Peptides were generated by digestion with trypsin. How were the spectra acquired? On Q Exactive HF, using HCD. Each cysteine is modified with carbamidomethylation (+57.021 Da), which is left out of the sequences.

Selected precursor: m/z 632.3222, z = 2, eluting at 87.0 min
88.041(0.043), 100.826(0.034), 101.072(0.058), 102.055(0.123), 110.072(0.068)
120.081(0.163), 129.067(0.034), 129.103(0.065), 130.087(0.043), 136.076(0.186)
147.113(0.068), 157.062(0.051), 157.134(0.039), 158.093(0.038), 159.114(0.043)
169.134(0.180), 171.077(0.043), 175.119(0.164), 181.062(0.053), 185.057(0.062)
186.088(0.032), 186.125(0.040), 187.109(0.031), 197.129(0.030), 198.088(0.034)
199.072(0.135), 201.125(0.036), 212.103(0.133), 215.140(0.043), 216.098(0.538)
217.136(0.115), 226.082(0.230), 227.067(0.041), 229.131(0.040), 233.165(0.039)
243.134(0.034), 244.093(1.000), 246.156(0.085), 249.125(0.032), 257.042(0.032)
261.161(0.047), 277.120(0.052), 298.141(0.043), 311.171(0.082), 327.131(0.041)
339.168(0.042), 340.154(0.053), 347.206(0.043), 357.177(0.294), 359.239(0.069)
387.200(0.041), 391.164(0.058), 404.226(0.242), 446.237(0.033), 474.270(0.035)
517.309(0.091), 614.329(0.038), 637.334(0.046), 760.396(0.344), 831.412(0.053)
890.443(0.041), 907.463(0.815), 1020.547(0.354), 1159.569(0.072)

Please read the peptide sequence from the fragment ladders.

The precursor ion (m/z 632.3222, charge 2+) has a neutral mass of 1262.630 Da.

Starting from water plus a proton (19.018), the y series reads from the C-terminus:
y1 175.119: +156.101 = R
y2 246.156: +71.037 = A
y3 347.206: +101.050 = T
y4 404.226: +57.020 = G
y5 517.309: +113.083 = L/I
y7 760.396: +243.087 = a gap that could be D + Q, or E + N, or G + W
y8 907.463: +147.067 = F
y9 1020.547: +113.084 = L/I
MH+ - last y ion: 243.09 = a gap that could be D + Q, or E + N, or G + W

Here is the b series, read from the N-terminus and starting from a proton (1.007):
b2 244.093: +243.086 = a gap that could be D + Q, or E + N, or G + W
b3 357.177: +113.084 = L/I

Combined: [gap 243.086]LF[gap 243.087]LGTAR. These steps give only the mass of each gap. I and L are not distinguished.

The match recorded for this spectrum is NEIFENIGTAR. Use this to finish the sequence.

243.086: NE, 243.086 by calculation
243.087: EN, 243.086 by calculation
The whole peptide comes to 1262.626 Da, against 1262.630 measured.

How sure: very high
Assignments:
ion	m/z
b2	244.093
y8	907.463
a2	216.098
y9	1020.547
y7	760.396
b3	357.177
y4	404.226
b2-H2O	226.082
y1	175.119
imm. F	120.081
imm. E	102.055
y5	517.309
y2	246.156
internal FEN	391.164
b3-NH3	340.154
internal FE	277.120
internal IF	261.161
y3	347.206
internal EI-CO	215.140
b3-H2O	339.168
y8-NH3	890.443
b2-NH3	227.067
y4-NH3	387.200
y2-NH3	229.131
internal IF-CO	233.165
y6-NH3	614.329
y1-NH3	158.093
internal EI	243.134
internal FE-CO	249.125